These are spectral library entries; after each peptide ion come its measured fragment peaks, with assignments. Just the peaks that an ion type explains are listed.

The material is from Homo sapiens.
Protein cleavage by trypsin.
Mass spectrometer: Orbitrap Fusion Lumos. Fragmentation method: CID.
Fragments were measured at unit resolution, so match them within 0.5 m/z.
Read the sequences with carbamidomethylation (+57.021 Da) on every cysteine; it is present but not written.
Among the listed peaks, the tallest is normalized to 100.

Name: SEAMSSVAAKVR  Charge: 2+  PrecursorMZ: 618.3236
1) 217.1,14 b2
2) 274.2,10 y2
3) 288.2,32 b3
4) 402.3,8 y3
5) 473.3,25 y4
6) 510.4,69 y10++
7) 544.2,59 y5
8) 609.0,91 parent-H2O++
9) 643.4,19 y6
10) 644.4,5 y6 iso1
11) 730.4,51 y7
12) 731.4,19 y7 iso1
13) 763.3,6 b8
14) 817.4,100 y8
15) 818.5,23 y8 iso1
16) 948.5,12 y9
17) 949.5,7 y9 iso1
18) 1019.6,16 y10
19) 1020.6,11 y10 iso1
20) 1061.5,9 b11
Probability correct: 0.99

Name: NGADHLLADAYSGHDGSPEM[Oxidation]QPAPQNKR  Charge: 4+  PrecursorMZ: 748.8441
1) 543.4,14 y9++
2) 608.1,21 b6
3) 642.3,71 y5
4) 643.4,22 y5 iso1
5) 696.3,63 y19+++ or y6-NH3
6) 702.7,8 b14-H2O++
7) 704.1,8 b7-NH3
8) 711.8,23 b14++
9) 713.2,39 y6
10) 714.2,23 y6 iso1
11) 769.3,18 b15++
12) 775.2,11 b8-NH3
13) 785.9,45 y14++
14) 810.4,100 y7
15) 811.5,61 y7 iso1
16) 841.4,36 b17++
17) 907.4,17 b9
18) 908.3,10 b9 iso1
19) 945.5,7 b19-H2O++
20) 954.5,37 b19++
21) 1027.7,23 b20++
22) 1043.5,7 y19++
23) 1091.9,9 b21++ or y20-H2O++
24) 1228.5,7 b12
Probability correct: 0.99

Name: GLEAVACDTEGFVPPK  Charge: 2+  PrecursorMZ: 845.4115
1) 244.1,1 y2
2) 341.2,59 y3
3) 371.2,1 b4
4) 440.2,4 y4
5) 470.2,4 b5
6) 541.3,3 b6
7) 644.3,4 y6
8) 645.3,2 y6 iso1
9) 701.2,2 b7
10) 773.4,2 y7
11) 816.3,1 b8
12) 989.5,4 y9
13) 990.4,1 y9 iso1
14) 1046.4,3 b10
15) 1047.4,1 b10 iso1
16) 1103.4,1 b11
17) 1149.5,11 y10
18) 1150.5,5 y10 iso1
19) 1220.5,18 y11
20) 1221.5,10 y11 iso1
21) 1250.5,6 b12
22) 1251.5,4 b12 iso1
23) 1319.6,3 y12
24) 1320.6,1 y12 iso1
25) 1331.6,10 b13-H2O
26) 1349.6,100 b13
27) 1350.5,66 b13 iso1
Probability correct: 0.99